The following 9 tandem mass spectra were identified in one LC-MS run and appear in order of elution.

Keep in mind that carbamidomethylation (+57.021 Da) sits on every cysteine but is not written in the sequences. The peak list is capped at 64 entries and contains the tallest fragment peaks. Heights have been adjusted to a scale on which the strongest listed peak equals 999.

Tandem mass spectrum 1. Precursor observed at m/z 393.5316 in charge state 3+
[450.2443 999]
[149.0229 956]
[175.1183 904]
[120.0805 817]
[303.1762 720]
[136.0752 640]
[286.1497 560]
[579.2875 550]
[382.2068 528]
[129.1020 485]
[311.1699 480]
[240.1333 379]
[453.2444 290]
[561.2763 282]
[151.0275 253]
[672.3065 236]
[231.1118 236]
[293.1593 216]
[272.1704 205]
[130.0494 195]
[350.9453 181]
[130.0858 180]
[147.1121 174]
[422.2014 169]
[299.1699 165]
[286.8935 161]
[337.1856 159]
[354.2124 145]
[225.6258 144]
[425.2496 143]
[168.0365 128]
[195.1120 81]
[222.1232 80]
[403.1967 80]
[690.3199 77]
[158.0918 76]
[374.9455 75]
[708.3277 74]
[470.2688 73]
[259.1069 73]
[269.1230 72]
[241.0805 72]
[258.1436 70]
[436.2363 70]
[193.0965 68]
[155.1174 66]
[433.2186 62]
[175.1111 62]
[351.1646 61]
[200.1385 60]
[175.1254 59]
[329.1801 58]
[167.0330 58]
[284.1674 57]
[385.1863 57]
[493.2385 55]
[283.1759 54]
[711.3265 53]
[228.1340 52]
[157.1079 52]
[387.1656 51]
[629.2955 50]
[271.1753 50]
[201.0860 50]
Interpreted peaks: 175.1183 y1 +R; 303.1762 y2 +Q; 450.2443 y3 +F; 225.6258 y3^2; 579.2875 y4 +E; 708.3277 y5 +E; 258.1436 b2 +EK; 329.1801 b3 +A; 157.1079 y1-H2O; 158.0918 y1-NH3; 286.1497 y2-NH3; 433.2186 y3-NH3; 561.2763 y4-H2O; 690.3199 y5-H2O; 240.1333 b2-H2O; 311.1699 b3-H2O; 382.2068 b4-H2O; 453.2444 b5-H2O; 711.3265 b7-H2O; 200.1385 KA internal; 201.0860 AE internal; 271.1753 KAA internal; 120.0805 immonium F
Proposed peptide: EKAAAEEFQR, very high, 99%
Calculated monoisotopic mass: 1177.5728 Da; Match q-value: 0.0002; From protein: Outer spore wall assembly protein SHE10 (SHE10, P53075); Location: 536-545; Precursor neutral mass: 1177.573 Da

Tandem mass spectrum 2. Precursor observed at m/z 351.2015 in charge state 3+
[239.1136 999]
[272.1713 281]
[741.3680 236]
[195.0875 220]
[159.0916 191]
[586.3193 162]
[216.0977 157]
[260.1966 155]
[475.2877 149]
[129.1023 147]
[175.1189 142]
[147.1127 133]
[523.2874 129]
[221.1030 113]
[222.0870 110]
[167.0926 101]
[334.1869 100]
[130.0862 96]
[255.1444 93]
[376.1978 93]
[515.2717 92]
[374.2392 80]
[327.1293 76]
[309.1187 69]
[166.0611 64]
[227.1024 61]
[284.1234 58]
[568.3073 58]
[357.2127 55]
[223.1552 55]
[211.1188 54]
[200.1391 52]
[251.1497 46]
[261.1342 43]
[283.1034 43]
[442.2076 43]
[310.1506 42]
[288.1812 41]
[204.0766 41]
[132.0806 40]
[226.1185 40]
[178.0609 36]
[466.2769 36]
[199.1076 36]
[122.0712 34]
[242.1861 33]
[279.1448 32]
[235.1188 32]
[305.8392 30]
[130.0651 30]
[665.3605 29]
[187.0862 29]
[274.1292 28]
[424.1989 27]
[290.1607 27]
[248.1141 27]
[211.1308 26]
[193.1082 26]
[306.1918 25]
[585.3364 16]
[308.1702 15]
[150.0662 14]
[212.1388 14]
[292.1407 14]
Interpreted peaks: 147.1127 y1 +K; 260.1966 y2 +L; 374.2392 y3 +N; 475.2877 y4 +T; 239.1136 b2 +TH; 129.1023 y1-H2O; 130.0862 y1-NH3; 242.1861 y2-H2O; 357.2127 y3-NH3; 585.3364 y5-H2O; 586.3193 y5-NH3; 221.1030 b2-H2O; 334.1869 b3-H2O; 211.1188 a2
Proposed peptide: THIPQTNLK, very high, 99%
Calculated monoisotopic mass: 1050.5822 Da; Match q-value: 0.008; From protein: Nucleoporin POM34 (POM34, Q12445); Location: 201-209; Precursor neutral mass: 1050.583 Da

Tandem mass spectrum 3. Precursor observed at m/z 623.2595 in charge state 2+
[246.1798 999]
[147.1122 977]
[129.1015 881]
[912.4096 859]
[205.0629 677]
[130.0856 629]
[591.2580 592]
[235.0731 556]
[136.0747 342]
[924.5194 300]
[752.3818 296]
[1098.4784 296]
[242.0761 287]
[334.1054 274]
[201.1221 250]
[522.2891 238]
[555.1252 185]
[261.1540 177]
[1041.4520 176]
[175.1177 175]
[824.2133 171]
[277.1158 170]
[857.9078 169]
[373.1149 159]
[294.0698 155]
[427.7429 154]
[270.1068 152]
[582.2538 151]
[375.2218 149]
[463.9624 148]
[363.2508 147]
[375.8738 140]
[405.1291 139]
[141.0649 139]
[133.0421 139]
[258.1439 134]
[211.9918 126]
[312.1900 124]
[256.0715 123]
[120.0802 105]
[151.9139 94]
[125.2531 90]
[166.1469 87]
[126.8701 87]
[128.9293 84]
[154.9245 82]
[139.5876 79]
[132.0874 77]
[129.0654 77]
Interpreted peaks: 147.1122 y1 +K; 246.1798 y2 +V; 375.2218 y3 +E; 522.2891 y4 +F; 752.3818 y6 +ET; 912.4096 y7 +C; 1041.4520 y8 +E; 1098.4784 y9 +G; 205.0629 b2 +M(ox)G; 334.1054 b3 +E; 129.1015 y1-H2O; 130.0856 y1-NH3; 141.0649 b2-CH4SO; 270.1068 b3-CH4SO; 591.2580 prec-CH4SO^2; 277.1158 FE internal; 120.0802 immonium F; 133.0421 immonium C(cam)
Proposed peptide: M(ox)GECETFEVK, very high, 99%
Calculated monoisotopic mass: 1244.5053 Da; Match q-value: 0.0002; From protein: 1-phosphatidylinositol 3-phosphate 5-kinase FAB1 (FAB1, P34756); Location: 984-993; Precursor neutral mass: 1244.504 Da

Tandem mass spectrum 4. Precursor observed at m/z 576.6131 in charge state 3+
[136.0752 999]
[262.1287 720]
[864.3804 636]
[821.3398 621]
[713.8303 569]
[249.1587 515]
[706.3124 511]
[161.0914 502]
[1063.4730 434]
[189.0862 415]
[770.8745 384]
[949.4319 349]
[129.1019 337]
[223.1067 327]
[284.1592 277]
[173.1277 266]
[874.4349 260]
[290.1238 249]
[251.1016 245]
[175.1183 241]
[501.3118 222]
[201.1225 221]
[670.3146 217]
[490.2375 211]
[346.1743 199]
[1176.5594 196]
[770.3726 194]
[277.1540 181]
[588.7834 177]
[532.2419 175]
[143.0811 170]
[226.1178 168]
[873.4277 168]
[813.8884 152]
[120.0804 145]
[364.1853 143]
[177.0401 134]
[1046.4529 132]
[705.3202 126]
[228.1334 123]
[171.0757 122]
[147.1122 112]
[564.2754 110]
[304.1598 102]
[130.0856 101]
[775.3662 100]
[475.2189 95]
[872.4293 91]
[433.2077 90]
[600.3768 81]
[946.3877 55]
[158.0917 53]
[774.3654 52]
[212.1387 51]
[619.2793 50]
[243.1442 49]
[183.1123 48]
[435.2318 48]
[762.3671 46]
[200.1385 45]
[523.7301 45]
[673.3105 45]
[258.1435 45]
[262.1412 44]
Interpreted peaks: 175.1183 y1 +R; 304.1598 y2 +E; 490.2375 y3 +W; 619.2793 y4 +E; 706.3124 y5 +S; 821.3398 y6 +D; 949.4319 y7 +K; 475.2189 y7^2; 1063.4730 y8 +N; 532.2419 y8^2; 1176.5594 y9 +L; 588.7834 y9^2; 670.3146 y10^2 +Y; 713.8303 y11^2 +S; 770.3726 y12^2 +L; 813.8884 y13^2 +S; 189.0862 b2 +TS; 158.0917 y1-NH3; 1046.4529 y8-NH3; 523.7301 y8-NH3^2; 705.3202 y11-NH3^2; 171.0757 b2-H2O; 284.1592 b3-H2O; 762.3671 b7-NH3; 161.0914 a2; 173.1277 SL-CO internal; 183.1123 SL-H2O internal; 200.1385 LN-CO internal; 201.1225 SL internal; 223.1067 SY-CO internal; 228.1334 LN internal; 243.1442 NK internal; 249.1587 YL-CO internal; 251.1016 SY internal; 277.1540 YL internal; 346.1743 LSY-H2O internal; 364.1853 LSY internal; 136.0752 immonium Y
Proposed peptide: TSLSYLNKDSEWER, very high, 99%
Calculated monoisotopic mass: 1726.8162 Da; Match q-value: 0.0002; From protein: Guanine-nucleotide exchange factor YEL1 (YEL1, P34225); Location: 416-429; Precursor neutral mass: 1726.817 Da

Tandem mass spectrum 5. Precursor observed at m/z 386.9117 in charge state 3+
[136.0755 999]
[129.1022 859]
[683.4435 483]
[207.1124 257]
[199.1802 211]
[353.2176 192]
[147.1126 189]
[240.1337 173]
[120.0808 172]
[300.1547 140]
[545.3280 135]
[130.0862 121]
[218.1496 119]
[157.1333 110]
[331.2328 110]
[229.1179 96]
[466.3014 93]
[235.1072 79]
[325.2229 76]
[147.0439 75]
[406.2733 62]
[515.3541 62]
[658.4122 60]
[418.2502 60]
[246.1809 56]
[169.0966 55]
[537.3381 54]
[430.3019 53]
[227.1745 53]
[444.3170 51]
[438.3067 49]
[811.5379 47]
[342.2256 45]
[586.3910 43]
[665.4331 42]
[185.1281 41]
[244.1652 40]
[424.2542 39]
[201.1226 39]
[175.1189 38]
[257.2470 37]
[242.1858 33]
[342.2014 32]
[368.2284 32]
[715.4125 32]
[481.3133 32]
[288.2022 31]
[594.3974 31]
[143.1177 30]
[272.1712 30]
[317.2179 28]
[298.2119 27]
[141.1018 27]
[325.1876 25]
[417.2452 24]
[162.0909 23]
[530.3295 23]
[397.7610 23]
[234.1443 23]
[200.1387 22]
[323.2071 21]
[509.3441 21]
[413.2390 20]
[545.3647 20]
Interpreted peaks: 147.1126 y1 +K; 218.1496 y2 +A; 331.2328 y3 +L; 444.3170 y4 +L; 515.3541 y5 +A; 586.3910 y6 +A; 683.4435 y7 +P; 342.2256 y7^2; 811.5379 y8 +K; 406.2733 y8^2; 235.1072 b2 +YA; 715.4125 b7; 129.1022 y1-H2O; 130.0862 y1-NH3; 200.1387 y2-H2O; 201.1226 y2-NH3; 397.7610 y8-NH3^2; 207.1124 a2; 141.1018 PA-CO internal; 157.1333 AI-CO internal; 169.0966 PA internal; 185.1281 AI internal; 199.1802 LL-CO internal; 227.1745 LL internal; 240.1337 PAA internal; 242.1858 IK internal; 298.2119 ALL internal; 353.2176 PAAL internal; 368.2284 KPAA internal; 466.3014 PAALL internal; 537.3381 PAALLA internal; 136.0755 immonium Y
Proposed peptide: YAIKPAALLAK, very high, 99%
Calculated monoisotopic mass: 1157.7172 Da; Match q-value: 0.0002; From protein: Dolichyl-diphosphooligosaccharide--protein glycosyltransferase subunit STT3 (STT3, P39007); Location: 438-448; Precursor neutral mass: 1157.713 Da

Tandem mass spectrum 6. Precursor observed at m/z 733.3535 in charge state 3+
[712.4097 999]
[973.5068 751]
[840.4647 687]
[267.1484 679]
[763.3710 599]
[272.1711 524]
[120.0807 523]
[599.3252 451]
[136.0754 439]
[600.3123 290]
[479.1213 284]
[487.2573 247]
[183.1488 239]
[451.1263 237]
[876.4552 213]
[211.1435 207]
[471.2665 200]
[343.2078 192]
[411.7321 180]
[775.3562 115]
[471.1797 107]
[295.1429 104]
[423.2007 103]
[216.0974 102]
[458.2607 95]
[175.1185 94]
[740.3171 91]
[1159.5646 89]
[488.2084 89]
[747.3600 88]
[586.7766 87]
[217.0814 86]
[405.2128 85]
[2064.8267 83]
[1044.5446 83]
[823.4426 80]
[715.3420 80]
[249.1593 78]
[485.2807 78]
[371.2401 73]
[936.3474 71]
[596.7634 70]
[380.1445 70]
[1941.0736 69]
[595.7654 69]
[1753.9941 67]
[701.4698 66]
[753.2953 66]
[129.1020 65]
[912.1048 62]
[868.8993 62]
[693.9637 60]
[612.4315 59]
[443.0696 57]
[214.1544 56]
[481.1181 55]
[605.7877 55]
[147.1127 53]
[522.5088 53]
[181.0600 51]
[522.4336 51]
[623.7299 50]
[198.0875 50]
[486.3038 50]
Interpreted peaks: 175.1185 y1 +R; 343.2078 y3 +PA; 471.2665 y4 +Q; 600.3123 y5 +E; 763.3710 y6 +Y; 876.4552 y7 +L; 973.5068 y8 +P; 487.2573 y8^2; 1044.5446 y9 +A; 1159.5646 y10 +D; 216.0974 b2 +SQ; 488.2084 b5 +SNA; 775.3562 b8 +SSI; 198.0875 b2-H2O; 471.1797 b5-NH3; 747.3600 a8; 380.1445 YTD internal; 136.0754 immonium Y
Proposed peptide: SQSNASSIYTDAPLYEQPAR, very high, 98%
Calculated monoisotopic mass: 2197.0287 Da; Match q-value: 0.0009; From protein: Protein JSN1 (JSN1, P47135); Location: 273-292; Precursor neutral mass: 2197.039 Da

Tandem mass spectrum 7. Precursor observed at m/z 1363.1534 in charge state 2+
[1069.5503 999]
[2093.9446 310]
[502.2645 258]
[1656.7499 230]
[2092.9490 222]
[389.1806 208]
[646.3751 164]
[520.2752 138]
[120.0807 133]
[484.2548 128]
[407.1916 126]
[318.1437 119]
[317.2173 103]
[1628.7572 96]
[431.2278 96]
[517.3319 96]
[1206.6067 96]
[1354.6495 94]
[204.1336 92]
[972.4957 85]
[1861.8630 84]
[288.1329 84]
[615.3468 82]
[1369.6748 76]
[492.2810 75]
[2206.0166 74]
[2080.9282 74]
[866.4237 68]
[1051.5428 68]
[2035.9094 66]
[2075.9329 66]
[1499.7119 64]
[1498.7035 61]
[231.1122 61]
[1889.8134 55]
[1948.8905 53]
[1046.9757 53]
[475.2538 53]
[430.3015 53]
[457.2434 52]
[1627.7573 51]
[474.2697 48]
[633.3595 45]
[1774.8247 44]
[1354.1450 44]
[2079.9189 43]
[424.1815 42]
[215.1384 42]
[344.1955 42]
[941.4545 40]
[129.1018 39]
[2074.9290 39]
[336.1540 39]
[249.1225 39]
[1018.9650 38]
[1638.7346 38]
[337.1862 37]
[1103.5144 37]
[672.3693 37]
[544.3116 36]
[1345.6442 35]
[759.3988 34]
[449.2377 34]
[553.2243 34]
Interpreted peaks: 204.1336 y2 +GK; 317.2173 y3 +L; 430.3015 y4 +L; 517.3319 y5 +S; 646.3751 y6 +E; 972.4957 y9 +PND; 1069.5503 y10 +P; 1206.6067 y11 +H; 1369.6748 y12 +Y; 1498.7035 y13 +E; 1627.7573 y14 +E; 1774.8247 y15 +F; 1861.8630 y16 +S; 1948.8905 y17 +S; 2035.9094 y18 +S; 2092.9490 y19 +G; 1046.9757 y19^2; 2206.0166 y20 +I; 1103.5144 y20^2; 407.1916 b4; 520.2752 b5 +L; 633.3595 b6 +I; 1656.7499 b15; 2079.9189 b19; 129.1018 y1-H2O; 1051.5428 y10-H2O; 2074.9290 y19-H2O; 288.1329 b3-H2O; 389.1806 b4-H2O; 502.2645 b5-H2O; 615.3468 b6-H2O; 672.3693 b7-H2O; 759.3988 b8-H2O; 1638.7346 b15-H2O; 492.2810 a5; 1628.7572 a15; 1354.1450 prec-H2O^2; 215.1384 TL internal; 231.1122 FT-H2O internal; 249.1225 FT internal; 318.1437 SFT-H2O internal; 336.1540 SFT internal; 424.1815 PPND internal; 449.2377 SFTL internal; 553.2243 PPNDE internal; 120.0807 immonium F; 1354.6495 prec-H2O^2+i; 1499.7119 y13+i; 2075.9329 y19-H2O+i; 2080.9282 b19+i; 2093.9446 y19+i
Proposed peptide: ASFTLIGSSSFEEYHPPNDESLLGK, very high, 99%
Calculated monoisotopic mass: 2724.2919 Da; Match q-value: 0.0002; From protein: Dolichyl-diphosphooligosaccharide--protein glycosyltransferase subunit 1 (OST1, P41543); Location: 173-197; Precursor neutral mass: 2724.292 Da

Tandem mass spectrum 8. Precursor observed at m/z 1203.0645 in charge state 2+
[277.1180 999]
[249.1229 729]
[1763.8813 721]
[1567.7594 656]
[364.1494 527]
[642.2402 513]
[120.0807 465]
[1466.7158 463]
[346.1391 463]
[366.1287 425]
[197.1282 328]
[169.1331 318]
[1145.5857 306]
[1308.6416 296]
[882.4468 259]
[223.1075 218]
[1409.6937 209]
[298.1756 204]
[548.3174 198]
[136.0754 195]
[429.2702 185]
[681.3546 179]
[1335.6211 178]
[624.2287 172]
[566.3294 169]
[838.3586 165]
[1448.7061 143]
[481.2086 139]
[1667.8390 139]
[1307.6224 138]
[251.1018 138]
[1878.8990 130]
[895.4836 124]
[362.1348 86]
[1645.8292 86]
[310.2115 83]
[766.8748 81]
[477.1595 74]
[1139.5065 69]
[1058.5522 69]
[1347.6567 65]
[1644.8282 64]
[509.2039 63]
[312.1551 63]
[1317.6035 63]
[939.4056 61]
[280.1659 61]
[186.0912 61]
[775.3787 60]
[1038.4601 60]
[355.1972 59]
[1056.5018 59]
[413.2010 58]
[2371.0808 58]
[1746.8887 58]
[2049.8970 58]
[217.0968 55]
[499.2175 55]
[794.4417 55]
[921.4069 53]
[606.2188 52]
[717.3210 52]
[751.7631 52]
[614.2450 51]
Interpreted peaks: 429.2702 y4; 566.3294 y5 +H; 681.3546 y6 +D; 794.4417 y7 +I; 895.4836 y8 +T; 1058.5522 y9 +Y; 1145.5857 y10 +S; 1308.6416 y11 +Y; 1409.6937 y12 +T; 1466.7158 y13 +G; 1567.7594 y14 +T; 1763.8813 y16 +PV; 882.4468 y16^2; 1878.8990 y17 +D; 277.1180 b2 +FE; 364.1494 b3 +S; 642.2402 b5 +YD; 838.3586 b7 +PV; 939.4056 b8 +T; 548.3174 y5-H2O; 1448.7061 y13-H2O; 775.3787 y14-H2O^2; 346.1391 b3-H2O; 509.2039 b4-H2O; 624.2287 b5-H2O; 921.4069 b8-H2O; 249.1229 a2; 614.2450 a5; 169.1331 PV-CO internal; 197.1282 PV internal; 223.1075 SY-CO internal; 251.1018 SY internal; 280.1659 PVT-H2O internal; 298.1756 PVT internal; 310.2115 PVL internal; 312.1551 DPV internal; 355.1972 PVTG internal; 366.1287 SYD internal; 413.2010 DPVT internal; 120.0807 immonium F; 136.0754 immonium Y
Proposed peptide: FESYDPVTGTYSYTIDHPVLT, very high, 99%
Calculated monoisotopic mass: 2404.1111 Da; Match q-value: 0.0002; From protein: Nucleoporin NUP100/NSP100 (NUP100, Q02629); Location: 939-959; Precursor neutral mass: 2404.114 Da

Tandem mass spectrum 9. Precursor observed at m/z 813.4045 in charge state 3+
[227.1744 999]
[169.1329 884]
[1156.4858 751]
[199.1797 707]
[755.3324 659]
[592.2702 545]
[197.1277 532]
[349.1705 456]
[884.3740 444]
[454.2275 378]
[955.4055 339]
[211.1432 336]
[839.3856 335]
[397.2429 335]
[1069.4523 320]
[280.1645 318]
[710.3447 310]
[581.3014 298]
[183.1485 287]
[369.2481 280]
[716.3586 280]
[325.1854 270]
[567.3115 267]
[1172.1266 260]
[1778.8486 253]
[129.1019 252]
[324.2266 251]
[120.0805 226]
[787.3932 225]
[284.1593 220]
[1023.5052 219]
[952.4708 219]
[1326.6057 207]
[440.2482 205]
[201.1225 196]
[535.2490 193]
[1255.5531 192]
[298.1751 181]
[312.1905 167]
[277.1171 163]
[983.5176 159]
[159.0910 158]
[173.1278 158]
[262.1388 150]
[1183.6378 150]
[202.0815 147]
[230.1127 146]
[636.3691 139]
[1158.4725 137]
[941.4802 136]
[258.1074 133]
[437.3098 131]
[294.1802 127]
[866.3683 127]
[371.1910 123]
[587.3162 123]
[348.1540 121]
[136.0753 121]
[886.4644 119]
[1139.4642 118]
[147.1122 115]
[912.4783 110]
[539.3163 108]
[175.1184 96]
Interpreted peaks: 147.1122 y1 +K; 262.1388 y2 +D; 349.1705 y3 +S; 535.2490 y4 +W; 592.2702 y5 +G; 755.3324 y6 +Y; 884.3740 y7 +E; 955.4055 y8 +A; 1069.4523 y9 +N; 1156.4858 y10 +S; 1255.5531 y11 +V; 201.1225 b2 +IS; 298.1751 b3 +P; 397.2429 b4 +V; 1183.6378 b11; 129.1019 y1-H2O; 866.3683 y7-H2O; 1139.4642 y10-NH3; 280.1645 b3-H2O; 173.1278 a2; 369.2481 a4; 284.1593 SPV internal; 294.1802 PVP internal; 312.1905 PLT internal; 348.1540 FEA internal; 440.2482 PLTQ internal; 587.3162 PLTQF internal; 636.3691 PVPLTQ internal; 716.3586 PLTQFE internal; 120.0805 immonium F; 136.0753 immonium Y; 159.0910 immonium W
Proposed peptide: ISPVPLTQFEAVSNAEYGWSDK, very high, 99%
Calculated monoisotopic mass: 2437.1802 Da; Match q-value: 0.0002; From protein: Guanine-nucleotide exchange factor YEL1 (YEL1, P34225); Location: 551-572; Precursor neutral mass: 2437.192 Da

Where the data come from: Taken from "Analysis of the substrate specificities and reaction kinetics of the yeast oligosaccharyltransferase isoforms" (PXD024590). Organism of origin: Saccharomyces cerevisiae. The study compares the two isoforms of the yeast oligosaccharyltransferase complex, containing either Ost3p or Ost6p, purified from engineered strains that express only one isoform. Mass spectrometry of the purified complexes measured glycosylation site occupancy (after EndoH treatment) and site-specific glycan profiles on the complex glycoproteins Stt3p, Wbp1p and Ost1p. Kinetic assays with synthetic peptides and lipid-linked oligosaccharides were done separately by UPLC. Recorded for this sample: strain: BY4742 derivative; material: purified oligosaccharyltransferase complex; genotype: OST3 complex only (ost6 deletion, OST3 overexpression, OST4-1D4 tag); extract: tryptic peptides, EndoH deglycosylated. Proteolytic enzyme: trypsin. Tandem mass spectra were obtained on Q Exactive by means of HCD fragmentation.